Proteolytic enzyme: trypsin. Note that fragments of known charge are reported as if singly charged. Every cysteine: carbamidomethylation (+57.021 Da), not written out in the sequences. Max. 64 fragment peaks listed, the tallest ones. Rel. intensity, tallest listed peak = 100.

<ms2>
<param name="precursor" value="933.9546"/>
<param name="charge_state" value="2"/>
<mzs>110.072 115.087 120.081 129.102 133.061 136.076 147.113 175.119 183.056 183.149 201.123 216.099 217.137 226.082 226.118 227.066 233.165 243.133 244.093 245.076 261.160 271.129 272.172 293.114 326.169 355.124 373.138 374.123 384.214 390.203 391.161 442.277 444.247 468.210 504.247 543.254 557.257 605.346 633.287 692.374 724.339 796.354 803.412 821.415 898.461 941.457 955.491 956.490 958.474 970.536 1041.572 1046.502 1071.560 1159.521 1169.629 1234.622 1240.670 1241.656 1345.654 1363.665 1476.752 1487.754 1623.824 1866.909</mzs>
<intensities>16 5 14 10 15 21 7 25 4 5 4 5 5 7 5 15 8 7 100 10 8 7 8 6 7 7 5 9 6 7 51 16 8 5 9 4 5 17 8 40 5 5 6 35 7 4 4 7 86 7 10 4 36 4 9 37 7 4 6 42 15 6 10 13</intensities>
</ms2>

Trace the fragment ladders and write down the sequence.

With a charge of 2+, the precursor at m/z 933.9546 amounts to 1865.895 Da as a neutral molecule.

From a start of water plus a proton (19.018), the y ions read from the C-terminal end:
y1 175.119: +156.101 = R
y? 605.346: +430.227 = an unassigned stretch
y? 692.374: +87.028 = S
y? 821.415: +129.041 = E
y? 958.474: +137.059 = H
y? 1071.560: +113.086 = L/I
y? 1234.622: +163.062 = Y
y? 1363.665: +129.043 = E
y? 1476.752: +113.087 = L/I
y? 1623.824: +147.072 = F
Taking the last y ion from MH+ leaves 243.08 = possibly D + Q, or E + N

b ions in order from the N-terminus, measured from a proton (1.007):
b2 244.093: +243.086 = possibly D + Q, or E + N, or G + W
b3 391.161: +147.068 = F
b4 504.247: +113.086 = L/I
b5 633.287: +129.040 = E
b6 796.354: +163.067 = Y
b8 1046.502: +250.148 = possibly H + L/I

Sequence with mass gaps: (243.086 Da)FLEYLHES(430.227 Da)R. L stands for leucine or isoleucine, which have the same mass.

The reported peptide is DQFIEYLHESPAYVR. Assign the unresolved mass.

- DQ: calculated 243.086, observed 243.086
- PAYV: calculated 430.222, observed 430.227
Whole peptide: calculated 1865.895 Da, measured 1865.895.

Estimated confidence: 99%
Explained peaks: 244.093: b2+, 958.474: y8+, 391.161: b3+, 1363.665: y11+, 692.374: y6+, 1234.622: y10+, 1071.560: y9+, 821.415: y7+, 175.119: y1+, 136.076: imm Y, 605.346: y5+, 110.072: imm H, 1476.752: y12+, 227.066: b2-NH3+, 120.081: imm F, 1866.909: precursor+, 1623.824: y13+, 504.247: b4+, 233.165: FI-CO internal, 633.287: b5+, 261.160: FI internal, 243.133: IE internal, 226.082: b2-H2O+, 390.203: FIE internal, 1345.654: y11-H2O+, 293.114: EY internal, 803.412: y7-H2O+, 796.354: b6+, 216.099: a2+, 543.254: EYLH internal, 941.457: y8-NH3+, 1046.502: b8+